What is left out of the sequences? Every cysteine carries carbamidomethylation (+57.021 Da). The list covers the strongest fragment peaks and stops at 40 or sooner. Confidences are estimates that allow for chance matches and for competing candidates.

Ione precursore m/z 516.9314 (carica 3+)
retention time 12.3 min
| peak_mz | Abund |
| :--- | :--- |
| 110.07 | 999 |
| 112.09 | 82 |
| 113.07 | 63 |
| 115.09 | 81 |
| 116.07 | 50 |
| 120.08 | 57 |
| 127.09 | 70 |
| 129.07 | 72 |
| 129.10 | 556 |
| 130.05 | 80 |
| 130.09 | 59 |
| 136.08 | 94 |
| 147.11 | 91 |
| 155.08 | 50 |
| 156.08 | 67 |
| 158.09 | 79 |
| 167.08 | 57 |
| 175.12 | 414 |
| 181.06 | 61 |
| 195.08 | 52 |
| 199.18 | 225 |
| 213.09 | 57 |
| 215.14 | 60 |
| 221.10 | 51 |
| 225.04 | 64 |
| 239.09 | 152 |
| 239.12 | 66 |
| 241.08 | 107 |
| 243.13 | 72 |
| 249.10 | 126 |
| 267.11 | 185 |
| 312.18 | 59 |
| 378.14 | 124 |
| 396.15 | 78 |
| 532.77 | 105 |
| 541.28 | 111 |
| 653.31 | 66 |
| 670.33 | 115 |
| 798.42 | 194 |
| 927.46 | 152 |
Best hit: LLEEHEKETQHR
Confidence in the match: very high, 99%
PTMs: none
Mass error: +2.0 ppm
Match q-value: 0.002
Peptide ends: one end was not made by the enzyme
Stretches of unproven order: L1-E4, T9-Q10
Interpreted peaks:
  110.07 imm H
  112.09 imm R-17
  158.09 y1-17
  175.12 y1
  199.18 a2
  215.14 LE-28 internal
  239.12 EH-28 internal
  243.13 LE internal
  249.10 EH-18 internal
  267.11 EH internal
  312.18 y2
  378.14 EEH-18 internal
  396.15 EEH internal
  532.77 y8^2+
  541.28 y4
  653.31 y5-17
  670.33 y5
  798.42 y6
  927.46 y7

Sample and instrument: Proteolytic enzyme: trypsin. Peptides were fragmented with HCD.